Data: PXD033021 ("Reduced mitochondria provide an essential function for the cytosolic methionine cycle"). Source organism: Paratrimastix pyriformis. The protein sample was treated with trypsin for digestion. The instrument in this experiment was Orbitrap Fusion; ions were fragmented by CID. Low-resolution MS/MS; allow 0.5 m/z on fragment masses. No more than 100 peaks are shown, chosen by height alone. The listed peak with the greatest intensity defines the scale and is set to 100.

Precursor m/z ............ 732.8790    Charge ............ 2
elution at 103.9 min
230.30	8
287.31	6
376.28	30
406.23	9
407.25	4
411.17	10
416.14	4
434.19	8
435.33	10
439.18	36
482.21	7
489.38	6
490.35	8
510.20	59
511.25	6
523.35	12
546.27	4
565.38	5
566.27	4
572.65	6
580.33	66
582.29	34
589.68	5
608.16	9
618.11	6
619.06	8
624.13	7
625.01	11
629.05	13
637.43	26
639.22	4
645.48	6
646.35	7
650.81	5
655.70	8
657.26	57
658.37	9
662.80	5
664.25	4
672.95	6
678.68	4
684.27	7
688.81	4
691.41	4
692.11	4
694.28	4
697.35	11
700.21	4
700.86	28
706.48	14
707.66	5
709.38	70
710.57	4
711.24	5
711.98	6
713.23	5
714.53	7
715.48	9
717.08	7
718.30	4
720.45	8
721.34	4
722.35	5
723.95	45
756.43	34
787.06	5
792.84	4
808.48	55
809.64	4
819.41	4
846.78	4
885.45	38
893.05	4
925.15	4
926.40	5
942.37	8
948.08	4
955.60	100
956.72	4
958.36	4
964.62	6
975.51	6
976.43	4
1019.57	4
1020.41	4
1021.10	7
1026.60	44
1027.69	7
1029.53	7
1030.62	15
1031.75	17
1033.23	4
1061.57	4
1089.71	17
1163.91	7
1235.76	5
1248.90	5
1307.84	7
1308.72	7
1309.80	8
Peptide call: (ac)-MQHAFVEGFK(tmt)
Probability: 99%
Other contenders: nothing close
Monoisotopic mass: 1463.7434 Da; Precursor mass error: +0.0 ppm; Backbone bonds with an ion: 9 of 9; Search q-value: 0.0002; Species: Paratrimastix pyriformis; Order taken from the database: none
Explained peaks: y1 = 376.28, y2 = 523.35, y3 = 580.33, y4 = 709.38, y5 = 808.48, y6 = 955.60, y7 = 1026.60, y8++ = 582.29, y9++ = 646.35, b3 = 439.18, b4 = 510.20, b5 = 657.26, b6 = 756.43, b7 = 885.45, b8 = 942.37, y4-H2O = 691.41, y9-H2O++ = 637.43, b5-H2O = 639.22, a3 = 411.17, a4 = 482.21, precursor-H2O++ = 723.95, b4 isotope = 511.25, b5 isotope = 658.37, y4 isotope = 710.57, y5 isotope = 809.64, y6 isotope = 956.72, y7 isotope = 1027.69